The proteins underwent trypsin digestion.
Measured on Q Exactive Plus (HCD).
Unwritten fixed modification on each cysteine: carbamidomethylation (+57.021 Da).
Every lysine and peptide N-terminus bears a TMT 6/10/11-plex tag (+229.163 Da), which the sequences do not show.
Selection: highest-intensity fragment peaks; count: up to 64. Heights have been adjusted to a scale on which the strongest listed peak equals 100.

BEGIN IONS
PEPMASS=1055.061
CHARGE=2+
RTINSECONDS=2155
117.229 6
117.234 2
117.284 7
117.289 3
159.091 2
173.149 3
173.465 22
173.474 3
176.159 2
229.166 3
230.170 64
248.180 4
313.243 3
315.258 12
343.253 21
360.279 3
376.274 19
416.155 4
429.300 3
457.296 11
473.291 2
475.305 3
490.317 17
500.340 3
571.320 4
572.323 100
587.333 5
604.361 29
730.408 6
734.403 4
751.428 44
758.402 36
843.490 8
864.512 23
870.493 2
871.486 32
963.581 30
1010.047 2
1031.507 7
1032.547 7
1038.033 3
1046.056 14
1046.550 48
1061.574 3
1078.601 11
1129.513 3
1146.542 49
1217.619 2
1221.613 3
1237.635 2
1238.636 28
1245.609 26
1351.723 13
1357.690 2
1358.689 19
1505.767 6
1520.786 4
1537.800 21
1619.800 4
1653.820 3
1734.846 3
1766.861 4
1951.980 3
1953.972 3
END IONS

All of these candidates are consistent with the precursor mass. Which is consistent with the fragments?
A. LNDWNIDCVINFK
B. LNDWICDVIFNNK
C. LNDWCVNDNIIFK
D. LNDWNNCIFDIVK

The answer is B. Matched b and y ion counts: 8 for A, 22 for B, 8 for C and 9 for D.

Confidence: secure
Assigned peaks:
m/z 376.274: y1
m/z 490.317: y2
m/z 604.361: y3
m/z 751.428: y4
m/z 864.512: y5
m/z 963.581: y6
m/z 1078.601: y7
m/z 1238.636: y8
m/z 1351.723: y9
m/z 1537.800: y10
m/z 1766.861: y12
m/z 343.253: b1
m/z 457.296: b2
m/z 572.323: b3
m/z 758.402: b4
m/z 871.486: b5
m/z 1031.507: b6
m/z 1146.542: b7
m/z 1245.609: b8
m/z 1358.689: b9
m/z 1505.767: b10
m/z 1619.800: b11
m/z 473.291: y2-NH3
m/z 587.333: y3-NH3
m/z 734.403: y4-NH3
m/z 1061.574: y7-NH3
m/z 1221.613: y8-NH3
m/z 1129.513: b7-NH3
m/z 315.258: a1
m/z 429.300: a2
m/z 730.408: a4
m/z 843.490: a5
m/z 1217.619: a8
m/z 1046.056: prec-H2O++
m/z 1046.550: prec-NH3++
m/z 416.155: int NDW
m/z 159.091: immonium W
m/z 230.170: whole tag